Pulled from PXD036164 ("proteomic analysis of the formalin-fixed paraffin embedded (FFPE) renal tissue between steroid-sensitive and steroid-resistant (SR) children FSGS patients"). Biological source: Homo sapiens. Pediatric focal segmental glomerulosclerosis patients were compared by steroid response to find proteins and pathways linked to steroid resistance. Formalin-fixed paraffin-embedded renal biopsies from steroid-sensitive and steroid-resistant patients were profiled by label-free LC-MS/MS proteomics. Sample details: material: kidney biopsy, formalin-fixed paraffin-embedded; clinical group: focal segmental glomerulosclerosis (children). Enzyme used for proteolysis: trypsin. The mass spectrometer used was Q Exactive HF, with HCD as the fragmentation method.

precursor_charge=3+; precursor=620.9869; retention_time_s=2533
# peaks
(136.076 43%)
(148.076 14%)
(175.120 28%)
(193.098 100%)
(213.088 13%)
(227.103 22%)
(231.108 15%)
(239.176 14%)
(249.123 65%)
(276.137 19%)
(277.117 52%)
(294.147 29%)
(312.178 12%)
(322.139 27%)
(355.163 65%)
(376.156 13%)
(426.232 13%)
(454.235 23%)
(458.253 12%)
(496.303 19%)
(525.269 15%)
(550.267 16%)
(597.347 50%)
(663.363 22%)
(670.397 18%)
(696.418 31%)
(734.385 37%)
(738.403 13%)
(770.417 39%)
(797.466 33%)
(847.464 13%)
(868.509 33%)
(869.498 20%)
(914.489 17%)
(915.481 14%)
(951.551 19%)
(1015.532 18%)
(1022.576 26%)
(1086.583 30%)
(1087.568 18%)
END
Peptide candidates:
#1 [+57.0215]-YTPEQVAM[+15.9949]ATVTALHR | 0.70
#2 none of these | 0.30
What each peak is: 136.076 Y immonium; 175.120 y1; 193.098 a1; 227.103 internal PE; 294.147 a2; 312.178 y2; 322.139 b2; 355.163 internal PEQ; 426.232 y8-NH3++; 496.303 y4; 525.269 internal PEQVA; 597.347 y5; 696.418 y6; 797.466 y7; 868.509 y8; 1015.532 y9; 1022.576 y10-CH4SO; 1086.583 y10